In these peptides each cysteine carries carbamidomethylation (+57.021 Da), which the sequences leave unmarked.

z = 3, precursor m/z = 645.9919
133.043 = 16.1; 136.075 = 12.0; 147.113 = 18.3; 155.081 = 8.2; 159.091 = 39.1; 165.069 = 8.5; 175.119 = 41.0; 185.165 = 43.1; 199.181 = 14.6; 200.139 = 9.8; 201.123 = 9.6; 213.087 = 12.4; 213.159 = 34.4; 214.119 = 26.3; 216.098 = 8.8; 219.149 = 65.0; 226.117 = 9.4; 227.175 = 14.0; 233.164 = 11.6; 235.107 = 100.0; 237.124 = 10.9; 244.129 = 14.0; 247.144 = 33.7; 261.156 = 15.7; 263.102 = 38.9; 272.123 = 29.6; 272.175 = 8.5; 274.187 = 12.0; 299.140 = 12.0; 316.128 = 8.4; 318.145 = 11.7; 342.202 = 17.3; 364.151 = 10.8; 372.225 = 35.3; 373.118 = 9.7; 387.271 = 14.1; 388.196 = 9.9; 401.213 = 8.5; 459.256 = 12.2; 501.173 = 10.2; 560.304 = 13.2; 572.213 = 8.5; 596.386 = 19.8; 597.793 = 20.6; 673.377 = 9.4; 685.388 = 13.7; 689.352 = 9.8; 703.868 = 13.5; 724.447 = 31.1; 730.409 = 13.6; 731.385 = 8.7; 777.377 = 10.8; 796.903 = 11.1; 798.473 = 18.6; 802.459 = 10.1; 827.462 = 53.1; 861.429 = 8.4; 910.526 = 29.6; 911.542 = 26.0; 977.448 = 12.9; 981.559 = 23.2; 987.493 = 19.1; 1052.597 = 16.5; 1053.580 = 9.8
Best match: FVLSGANIM[Oxidation]CPGLTSPGAK
Confidence: 99%
Modifications: oxidation on M9
Theoretical neutral mass: 1934.9594 Da
Explained intensity: 26%
From protein: Malignant T-cell-amplified sequence (MCTS1, A0A674HN73)
Organism: Taeniopygia guttata
Neutral mass: 1934.954 Da
Fragment matches: 133.04 immonium C(cam); 147.11 y1; 200.14 y2-H2O; 201.12 y2-NH3; 216.10 SGA internal; 219.15 a2; 226.12 PGA internal; 247.14 b2; 372.23 y4; 459.26 y5; 560.30 y6; 730.41 y8; 827.46 y9; 987.49 y10

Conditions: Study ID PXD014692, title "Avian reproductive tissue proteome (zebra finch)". The sample is from Taeniopygia guttata. Sample details: run type: fraction series; extract: RIPA buffer protein extract, SDS-PAGE in-gel tryptic digest. The proteins were cleaved with trypsin. Recorded with HCD fragmentation (instrument: Q Exactive).